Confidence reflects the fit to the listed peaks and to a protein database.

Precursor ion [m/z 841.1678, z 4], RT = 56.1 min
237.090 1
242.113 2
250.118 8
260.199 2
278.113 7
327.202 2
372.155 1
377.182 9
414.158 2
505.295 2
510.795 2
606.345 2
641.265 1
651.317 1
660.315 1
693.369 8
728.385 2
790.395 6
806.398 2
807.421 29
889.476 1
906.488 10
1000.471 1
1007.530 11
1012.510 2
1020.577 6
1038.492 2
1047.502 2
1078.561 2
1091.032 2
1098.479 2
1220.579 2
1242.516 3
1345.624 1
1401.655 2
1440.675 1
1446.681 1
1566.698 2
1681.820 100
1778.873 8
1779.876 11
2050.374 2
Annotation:
* 250.118 = a2
* 260.199 = y2
* 278.113 = b2
* 377.182 = b3
* 505.295 = y5
* 606.345 = y6
* 651.317 = b12 2+
* 693.369 = y7
* 790.395 = y8-NH3
* 807.421 = y8
* 889.476 = y9-NH3
* 906.488 = y9
* 1007.530 = y10
* 1078.561 = y11
* 1778.873 = b17
* 1779.876 = b17 isotope
Rank 1: NYVLDVHTTSGNVHGLAPFSSSATVNSTSGTLK (confidence 90%)
Modified residues: none | Elemental formula: C145H229N41O51 | Monoisotopic mass: 3360.6586 Da | Precursor mass error: -4.9 ppm | Protein's organism: Sordaria macrospora

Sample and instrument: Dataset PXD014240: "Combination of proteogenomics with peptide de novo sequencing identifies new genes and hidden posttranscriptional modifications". Organism(s): Sordaria macrospora. Experimental condition: strain: R19027 (wild type); genotype: wild type; genome: PRJNA391581; material: mycelium; time: 7 days; medium: BMM liquid medium; method: trypsin digestion, pH 8. The peptides result from digestion with trypsin.